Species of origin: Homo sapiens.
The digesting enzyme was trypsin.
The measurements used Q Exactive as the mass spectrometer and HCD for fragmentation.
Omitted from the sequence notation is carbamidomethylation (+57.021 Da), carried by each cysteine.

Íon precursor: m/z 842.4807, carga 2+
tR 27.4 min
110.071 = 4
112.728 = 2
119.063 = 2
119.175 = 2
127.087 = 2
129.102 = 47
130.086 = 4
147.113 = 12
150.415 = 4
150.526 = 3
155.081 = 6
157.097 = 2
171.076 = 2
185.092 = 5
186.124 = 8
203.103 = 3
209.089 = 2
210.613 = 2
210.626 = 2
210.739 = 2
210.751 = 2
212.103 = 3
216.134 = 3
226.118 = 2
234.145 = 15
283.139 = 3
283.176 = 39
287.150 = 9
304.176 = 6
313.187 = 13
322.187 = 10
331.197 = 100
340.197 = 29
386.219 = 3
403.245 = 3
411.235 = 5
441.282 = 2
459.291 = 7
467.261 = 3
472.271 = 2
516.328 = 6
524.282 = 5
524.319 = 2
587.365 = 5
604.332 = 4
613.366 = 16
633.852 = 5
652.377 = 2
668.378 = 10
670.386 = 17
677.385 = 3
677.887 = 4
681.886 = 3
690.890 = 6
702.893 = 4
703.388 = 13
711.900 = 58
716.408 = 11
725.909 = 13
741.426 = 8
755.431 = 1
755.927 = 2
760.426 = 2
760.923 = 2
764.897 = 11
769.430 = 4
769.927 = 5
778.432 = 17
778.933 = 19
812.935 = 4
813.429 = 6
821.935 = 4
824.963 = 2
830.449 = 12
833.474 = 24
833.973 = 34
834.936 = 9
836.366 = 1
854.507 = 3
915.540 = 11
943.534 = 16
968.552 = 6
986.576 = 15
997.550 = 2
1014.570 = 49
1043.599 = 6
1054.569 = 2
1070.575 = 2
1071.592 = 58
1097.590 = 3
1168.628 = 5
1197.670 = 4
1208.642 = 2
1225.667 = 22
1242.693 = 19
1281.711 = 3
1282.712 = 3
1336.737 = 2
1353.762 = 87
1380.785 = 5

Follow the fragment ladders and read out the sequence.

At charge 2+, a precursor m/z of 842.4807 gives a neutral mass of 1682.947 Da.

y series (read from the C-terminus; start 19.018, water plus a proton):
y1 147.113: +128.095 = K
y2 234.145: +87.032 = S
y3 331.197: +97.052 = P
y4 459.291: +128.094 = K
y6 613.366: +154.075 = a gap that could be G + P
y7 670.386: +57.020 = G
y8 741.426: +71.040 = A
y9 854.507: +113.081 = L/I
y10 968.552: +114.045 = N
y11 1097.590: +129.038 = E
y13 1281.711: +184.121 = a gap that could be A + L/I
y14 1380.785: +99.074 = V
Beyond the last y ion, up to the whole peptide (MH+): 303.17 = a gap that could be F + R

b series | from N-terminus | start H+ (1.007):
b2 304.176: +303.169 = a gap that could be F + R
b3 403.245: +99.069 = V
b4 516.328: +113.083 = L/I
b5 587.365: +71.037 = A
b6 716.408: +129.043 = E
b7 830.449: +114.041 = N
b8 943.534: +113.085 = L/I
b9 1014.570: +71.036 = A
b10 1071.592: +57.022 = G
b12 1225.667: +154.075 = a gap that could be G + P
b13 1353.762: +128.095 = K
Spacing between the final b ion and MH+ minus water: 312.18 = an unread stretch

Reading, N- to C-terminus: [gap 303.169]VLAENLAG[gap 154.075]KPSK (unresolved stretches are given as masses). Leu and Ile weigh the same, so both are written L.

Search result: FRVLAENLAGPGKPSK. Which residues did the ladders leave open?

303.169 Da is FR, whose residues add up to 303.170.
154.075 Da is PG, whose residues add up to 154.074.
Total: 1682.947 Da calculated, 1682.947 Da from the precursor.

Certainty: 0.99
Peak labels:
147.113  y1
234.145  y2
331.197  y3
459.291  y4
613.366  y6
670.386  y7
741.426  y8
854.507  y9
968.552  y10
1097.590  y11
1281.711  y13
1380.785  y14
690.890  y14 2+
304.176  b2
403.245  b3
516.328  b4
587.365  b5
716.408  b6
830.449  b7
943.534  b8
472.271  b8 2+
1014.570  b9
1071.592  b10
1225.667  b12
1353.762  b13
677.385  b13 2+
725.909  b14 2+
769.430  b15 2+
129.102  y1-H2O
130.086  y1-NH3
216.134  y2-H2O
313.187  y3-H2O
441.282  y4-H2O
652.377  y7-H2O
681.886  y14-H2O 2+
287.150  b2-NH3
386.219  b3-NH3
813.429  b7-NH3
997.550  b9-NH3
1054.569  b10-NH3
1208.642  b12-NH3
604.332  b12-H2O 2+
1336.737  b13-NH3
668.378  b13-H2O 2+
760.426  b15-H2O 2+
915.540  a8
986.576  a9
1043.599  a10
1197.670  a12
833.474  prec-H2O 2+
833.973  prec-NH3 2+
127.087  int. GP-CO
155.081  int. GP
157.097  int. PS-CO
185.092  int. PS
186.124  int. GK
212.103  int. GPG
226.118  int. AGP
283.139  int. AGPG
283.176  int. PGK
340.197  int. GPGK
467.261  int. PGKPS
677.887  b13 2+ isotope
760.923  b15-H2O 2+ isotope
769.927  b15 2+ isotope
1282.712  y13 isotope